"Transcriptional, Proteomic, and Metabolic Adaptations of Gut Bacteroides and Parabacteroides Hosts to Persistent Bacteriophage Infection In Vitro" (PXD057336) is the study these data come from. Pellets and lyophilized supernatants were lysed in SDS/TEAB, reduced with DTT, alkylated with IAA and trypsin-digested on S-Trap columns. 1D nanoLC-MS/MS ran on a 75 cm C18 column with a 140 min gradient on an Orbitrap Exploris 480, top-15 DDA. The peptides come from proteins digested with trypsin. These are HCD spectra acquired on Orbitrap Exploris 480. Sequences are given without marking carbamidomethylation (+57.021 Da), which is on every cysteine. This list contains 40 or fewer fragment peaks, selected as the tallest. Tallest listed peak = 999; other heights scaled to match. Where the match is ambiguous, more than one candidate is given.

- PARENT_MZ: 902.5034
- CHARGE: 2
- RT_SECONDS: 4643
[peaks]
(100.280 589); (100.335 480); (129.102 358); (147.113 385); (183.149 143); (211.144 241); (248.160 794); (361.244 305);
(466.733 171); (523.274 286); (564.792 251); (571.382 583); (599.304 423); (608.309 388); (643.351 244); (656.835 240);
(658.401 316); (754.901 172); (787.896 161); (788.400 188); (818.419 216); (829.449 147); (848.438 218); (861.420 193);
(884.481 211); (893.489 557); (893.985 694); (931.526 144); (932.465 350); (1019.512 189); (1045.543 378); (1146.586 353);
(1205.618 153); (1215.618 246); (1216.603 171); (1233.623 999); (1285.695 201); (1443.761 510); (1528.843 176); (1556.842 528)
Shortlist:
1. RTNGGEVFALTSPLITK 99%
Modified residues: none
Elemental formula: C80H134N22O25
Intensity explained: 71%
Bonds covered: 8 of 16
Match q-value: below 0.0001
Peak labels:
y1-H2O 129.10
y1 147.11
PL-CO internal 183.15
PL internal 211.14
y2 248.16
y3 361.24
b9^2 466.73
b10^2 523.27
b11-H2O^2 564.79
y5 571.38
b12-H2O^2 608.31
b13-H2O^2 656.84
b16^2 829.45
b8 861.42
precursor-H2O^2 893.49
precursor-NH3^2 893.99
b9 932.47
b10 1045.54
b11 1146.59
b12-H2O 1215.62
b12-NH3 1216.60
b12 1233.62
b14 1443.76
y15-H2O 1528.84
b15 1556.84